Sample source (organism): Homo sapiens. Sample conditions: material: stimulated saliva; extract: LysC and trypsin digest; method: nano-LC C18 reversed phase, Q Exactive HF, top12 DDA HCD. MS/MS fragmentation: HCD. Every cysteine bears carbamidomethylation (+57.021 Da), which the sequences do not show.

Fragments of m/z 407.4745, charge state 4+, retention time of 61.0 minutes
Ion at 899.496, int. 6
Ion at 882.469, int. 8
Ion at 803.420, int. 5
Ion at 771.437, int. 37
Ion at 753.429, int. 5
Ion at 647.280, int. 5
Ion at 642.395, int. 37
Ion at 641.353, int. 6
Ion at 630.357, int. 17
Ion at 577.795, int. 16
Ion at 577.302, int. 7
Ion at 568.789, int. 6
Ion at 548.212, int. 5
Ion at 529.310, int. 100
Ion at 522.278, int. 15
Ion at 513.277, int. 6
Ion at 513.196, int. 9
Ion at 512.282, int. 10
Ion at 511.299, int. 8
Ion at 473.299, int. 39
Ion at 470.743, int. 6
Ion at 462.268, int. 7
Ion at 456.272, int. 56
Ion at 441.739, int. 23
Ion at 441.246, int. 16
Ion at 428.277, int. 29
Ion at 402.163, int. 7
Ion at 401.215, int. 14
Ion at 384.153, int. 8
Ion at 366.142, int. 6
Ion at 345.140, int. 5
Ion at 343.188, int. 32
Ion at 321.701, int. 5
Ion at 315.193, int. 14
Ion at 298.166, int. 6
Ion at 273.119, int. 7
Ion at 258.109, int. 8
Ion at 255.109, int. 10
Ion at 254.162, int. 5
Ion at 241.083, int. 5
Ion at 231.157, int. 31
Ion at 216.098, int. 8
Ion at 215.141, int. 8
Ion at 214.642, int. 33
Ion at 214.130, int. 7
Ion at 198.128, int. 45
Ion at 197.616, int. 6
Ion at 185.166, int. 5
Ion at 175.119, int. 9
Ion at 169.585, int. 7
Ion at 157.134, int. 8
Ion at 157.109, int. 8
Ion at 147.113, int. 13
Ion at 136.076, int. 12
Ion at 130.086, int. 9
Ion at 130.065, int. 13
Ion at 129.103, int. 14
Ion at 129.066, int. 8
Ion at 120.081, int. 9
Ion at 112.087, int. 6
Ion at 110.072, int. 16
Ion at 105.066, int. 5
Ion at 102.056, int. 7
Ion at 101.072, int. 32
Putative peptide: RWLQGSQELPREK [0.99]
Modifications: none | Chemical formula: C71H115N23O21 | Precursor error: +3.1 ppm | Explained intensity: 61% | Cleavages seen: 9 of 12 | Measured neutral mass: 1625.869 Da | Residues the ladder does not order: R1-W2, P10-E12
Peak labels: Q immonium = 101.07; E immonium = 102.06; R-NH3 immonium = 112.09; y1-H2O+ = 129.10; y1-NH3+ = 130.09; y1+ = 147.11; internal SQ = 216.10; internal PR = 254.16; internal QGS-H2O = 255.11; internal QE = 258.11; internal QGS = 273.12; a2+ = 315.19; y5++ = 321.70; b2+ = 343.19; internal SQE = 345.14; internal GSQE = 402.16; a3+ = 428.28; y7-H2O++ = 441.25; y7-NH3++ = 441.74; b3+ = 456.27; y4-H2O+ = 511.30; y4-NH3+ = 512.28; y9-H2O++ = 513.28; y9++ = 522.28; y4+ = 529.31; y10-H2O++ = 577.30; y10-NH3++ = 577.80; b5+ = 641.35; y5+ = 642.40; y6-H2O+ = 753.43; y6+ = 771.44; y7-NH3+ = 882.47; y7+ = 899.50